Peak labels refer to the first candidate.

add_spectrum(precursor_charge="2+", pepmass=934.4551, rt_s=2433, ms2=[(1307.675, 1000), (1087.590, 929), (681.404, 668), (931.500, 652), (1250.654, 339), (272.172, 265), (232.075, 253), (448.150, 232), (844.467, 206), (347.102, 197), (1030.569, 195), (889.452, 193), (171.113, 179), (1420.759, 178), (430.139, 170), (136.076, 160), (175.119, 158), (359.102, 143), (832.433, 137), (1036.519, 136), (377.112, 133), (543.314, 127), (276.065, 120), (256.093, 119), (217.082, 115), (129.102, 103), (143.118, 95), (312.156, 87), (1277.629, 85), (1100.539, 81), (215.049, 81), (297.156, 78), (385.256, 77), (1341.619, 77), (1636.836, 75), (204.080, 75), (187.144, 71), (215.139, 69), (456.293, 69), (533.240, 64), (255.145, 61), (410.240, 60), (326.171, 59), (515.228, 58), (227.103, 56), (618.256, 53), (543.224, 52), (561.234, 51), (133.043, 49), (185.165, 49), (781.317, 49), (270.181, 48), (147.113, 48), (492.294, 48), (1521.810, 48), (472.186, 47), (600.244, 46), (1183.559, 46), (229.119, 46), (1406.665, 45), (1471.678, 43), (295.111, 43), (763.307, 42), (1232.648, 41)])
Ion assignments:
1307.675  y13
1087.590  y11
681.404  y7
931.500  y9
1250.654  y12
272.172  y2
232.075  b2
448.150  b4
844.467  y8
347.102  b3
1030.569  y10
171.113  internal LG
1420.759  y14
430.139  b4-H2O
136.076  imm. Y
175.119  y1
359.102  internal C[+57.0215]DT-H2O
377.112  internal C[+57.0215]DT
276.065  internal C[+57.0215]D
217.082  internal DT
143.118  internal LG-CO
297.156  internal PGAA
385.256  y3
1636.836  y16
204.080  a2
187.144  internal TL-CO
215.139  internal TL
456.293  y4
533.240  a5
255.145  y2-NH3
410.240  internal PGAAL
618.256  b6
543.224  b5-H2O
561.234  b5
133.043  imm. C(cam)
781.317  b7
1521.810  y15
600.244  b6-H2O
763.307  b7-H2O
1232.648  y12-H2O
Proposed peptides:
1) AC[+57.0215]DTLGYGVSYPGAALPR [0.99]
Mods: carbamidomethylation on C2
Calculated mass: 1866.8934 Da
Error: +1.2 ppm
Share of listed intensity explained: 80%
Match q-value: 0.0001
From protein: Pyruvate carboxyltransferase (Cthe_3157, A3DK73)
Location: 224-241
Organism: Acetivibrio thermocellus
Observed mass: 1866.896 Da

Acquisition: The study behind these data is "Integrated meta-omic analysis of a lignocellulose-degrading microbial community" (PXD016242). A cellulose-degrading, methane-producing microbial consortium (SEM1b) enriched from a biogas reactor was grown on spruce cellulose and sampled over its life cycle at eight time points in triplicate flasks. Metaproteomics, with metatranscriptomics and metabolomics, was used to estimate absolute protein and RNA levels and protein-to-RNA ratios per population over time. The sample: organism: SEM1b microbial consortium (Ruminiclostridium thermocellum, Coprothermobacter proteolyticus, Methanothermobacter thermautotrophicus and others); material: cells from culture; medium: spruce cellulose medium; time: 23 h. Peptides were produced with trypsin as the protease. Fragmentation by HCD; spectra measured on Q Exactive.